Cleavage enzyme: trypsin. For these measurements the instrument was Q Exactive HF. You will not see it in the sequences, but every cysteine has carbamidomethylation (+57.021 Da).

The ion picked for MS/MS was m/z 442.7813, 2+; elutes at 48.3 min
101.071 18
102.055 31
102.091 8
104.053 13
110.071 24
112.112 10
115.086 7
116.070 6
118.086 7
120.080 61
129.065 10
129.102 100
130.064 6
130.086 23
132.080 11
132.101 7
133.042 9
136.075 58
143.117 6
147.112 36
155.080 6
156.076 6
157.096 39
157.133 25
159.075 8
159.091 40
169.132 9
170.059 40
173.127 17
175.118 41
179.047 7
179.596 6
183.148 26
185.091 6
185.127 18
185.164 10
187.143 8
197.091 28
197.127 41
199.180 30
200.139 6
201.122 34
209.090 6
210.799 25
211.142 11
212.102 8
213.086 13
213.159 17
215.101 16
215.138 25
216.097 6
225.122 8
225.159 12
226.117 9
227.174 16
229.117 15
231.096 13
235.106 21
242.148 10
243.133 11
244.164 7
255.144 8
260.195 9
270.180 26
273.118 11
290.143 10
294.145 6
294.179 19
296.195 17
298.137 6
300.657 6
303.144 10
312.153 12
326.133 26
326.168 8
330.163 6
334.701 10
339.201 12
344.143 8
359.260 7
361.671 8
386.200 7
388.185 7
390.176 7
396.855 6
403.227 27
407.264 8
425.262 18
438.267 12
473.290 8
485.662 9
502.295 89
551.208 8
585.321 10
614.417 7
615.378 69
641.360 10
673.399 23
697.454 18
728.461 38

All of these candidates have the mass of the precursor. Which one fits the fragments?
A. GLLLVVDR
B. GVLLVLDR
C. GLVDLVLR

Chosen: B (GVLLVLDR). Matching b and y ions: 2 for A, 8 for B and 3 for C.

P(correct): 99%
Ion assignments:
a2 129.10
y4 502.30
y5 615.38
y1 175.12
b2 157.10
y6 728.46
y3 403.23
b3 270.18
y2-NH3 273.12
y2 290.14
y3-NH3 386.20